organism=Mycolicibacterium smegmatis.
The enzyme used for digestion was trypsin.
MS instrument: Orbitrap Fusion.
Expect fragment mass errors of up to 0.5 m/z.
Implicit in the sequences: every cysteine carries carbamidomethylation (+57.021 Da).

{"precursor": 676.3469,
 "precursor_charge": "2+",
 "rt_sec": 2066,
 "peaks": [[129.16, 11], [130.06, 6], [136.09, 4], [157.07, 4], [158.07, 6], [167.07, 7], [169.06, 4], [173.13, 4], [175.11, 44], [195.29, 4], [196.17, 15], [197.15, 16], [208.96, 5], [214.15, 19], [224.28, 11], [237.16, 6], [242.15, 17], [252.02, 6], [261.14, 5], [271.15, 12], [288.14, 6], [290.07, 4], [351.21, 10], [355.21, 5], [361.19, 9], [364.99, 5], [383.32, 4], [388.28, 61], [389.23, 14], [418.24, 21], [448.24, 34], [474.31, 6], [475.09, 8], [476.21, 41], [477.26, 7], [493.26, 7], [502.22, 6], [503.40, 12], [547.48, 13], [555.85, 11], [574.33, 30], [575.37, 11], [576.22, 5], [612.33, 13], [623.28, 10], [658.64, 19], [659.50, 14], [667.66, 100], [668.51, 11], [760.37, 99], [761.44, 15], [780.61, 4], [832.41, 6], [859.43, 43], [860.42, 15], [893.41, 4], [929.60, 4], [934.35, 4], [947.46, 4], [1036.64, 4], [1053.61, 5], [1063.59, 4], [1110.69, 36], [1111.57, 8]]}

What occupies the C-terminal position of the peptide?
R (arginine).

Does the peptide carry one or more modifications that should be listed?
No modifications to list.

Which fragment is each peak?
157.07 (y1-H2O), 158.07 (y1-NH3), 175.11 (y1), 214.15 (a2), 224.28 (b2-H2O), 242.15 (b2), 271.15 (a3), 388.28 (y4), 389.23 (y4 isotope), 476.21 (b5-NH3), 477.26 (b5-NH3 isotope), 493.26 (b5), 503.40 (y5), 555.85 (y11++), 574.33 (y6), 575.37 (y6 isotope), 612.33 (y12++), 667.66 (p-H2O++), 760.37 (y7), 832.41 (b8-NH3), 859.43 (y8), 860.42 (y8 isotope), 947.46 (b9-NH3), 1053.61 (y10), 1110.69 (y11), 1111.57 (y11 isotope)

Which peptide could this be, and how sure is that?
QLGGHVWADGGVR
Conf.: secure
Other contenders: n/a

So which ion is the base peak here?
m/z 667.66 is labelled p-H2O++, which refers to the whole peptide after loss of water.

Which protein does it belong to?
GMP reductase (guaB1, A0QYE8), residues 327 to 339.